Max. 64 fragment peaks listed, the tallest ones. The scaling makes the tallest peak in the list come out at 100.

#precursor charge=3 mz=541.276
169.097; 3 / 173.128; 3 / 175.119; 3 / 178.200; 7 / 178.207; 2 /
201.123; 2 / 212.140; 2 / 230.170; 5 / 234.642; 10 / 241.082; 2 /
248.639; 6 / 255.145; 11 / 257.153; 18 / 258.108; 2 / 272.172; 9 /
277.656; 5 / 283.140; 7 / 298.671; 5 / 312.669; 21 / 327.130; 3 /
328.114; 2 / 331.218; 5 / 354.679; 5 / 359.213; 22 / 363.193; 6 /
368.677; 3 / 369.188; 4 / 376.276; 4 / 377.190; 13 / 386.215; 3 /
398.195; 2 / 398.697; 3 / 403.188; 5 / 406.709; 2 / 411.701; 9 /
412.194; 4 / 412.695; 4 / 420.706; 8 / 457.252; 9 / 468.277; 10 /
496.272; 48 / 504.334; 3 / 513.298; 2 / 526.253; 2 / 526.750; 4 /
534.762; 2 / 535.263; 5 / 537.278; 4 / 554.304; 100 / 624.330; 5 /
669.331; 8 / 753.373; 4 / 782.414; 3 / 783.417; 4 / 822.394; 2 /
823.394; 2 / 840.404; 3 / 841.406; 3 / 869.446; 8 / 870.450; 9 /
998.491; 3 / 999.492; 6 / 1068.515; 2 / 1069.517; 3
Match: (tmt)-EHQESLDPANPR
Confidence: 0.99
PTMs: a TMT 6/10/11-plex tag on the N-terminus
Intensity explained: 75%
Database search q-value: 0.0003
Observed mass: 1620.806 Da
Order not shown by the fragments: none
Ions assigned: 169.097 = internal PA; 173.128 = internal SL-CO; 175.119 = y1; 201.123 = internal SL; 230.170 = cleaved tag; 248.639 = b2^2+; 255.145 = y2-NH3; 258.108 = internal QE; 272.172 = y2; 277.656 = y5^2+; 283.140 = internal PAN; 312.669 = b3^2+; 331.218 = a1; 359.213 = b1; 368.677 = b4-NH3^2+; 369.188 = y3-NH3; 377.190 = b4^2+; 386.215 = y3; 411.701 = b5-H2O^2+; 412.194 = b5-NH3^2+; 420.706 = b5^2+; 457.252 = y4; 468.277 = a2; 496.272 = b2; 526.253 = b7-NH3^2+; 534.762 = b7^2+; 537.278 = y5-NH3; 554.304 = y5; 624.330 = b3; 669.331 = y6; 753.373 = b4; 782.414 = y7; 822.394 = b5-H2O; 840.404 = b5; 869.446 = y8; 998.491 = y9; 1068.515 = b7

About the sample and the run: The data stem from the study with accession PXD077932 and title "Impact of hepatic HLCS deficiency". Derived from Mus musculus. The sample: run type: fraction series; material: liver; genotype: Hlcs floxed; time: 24 h fasted; tmt mix: eGFP-injected control and iCre-injected Hlcs liver knockout; fraction: 17. The protein sample was treated with trypsin for digestion. Peptides were fragmented with HCD and the spectra were recorded on Orbitrap Fusion Lumos.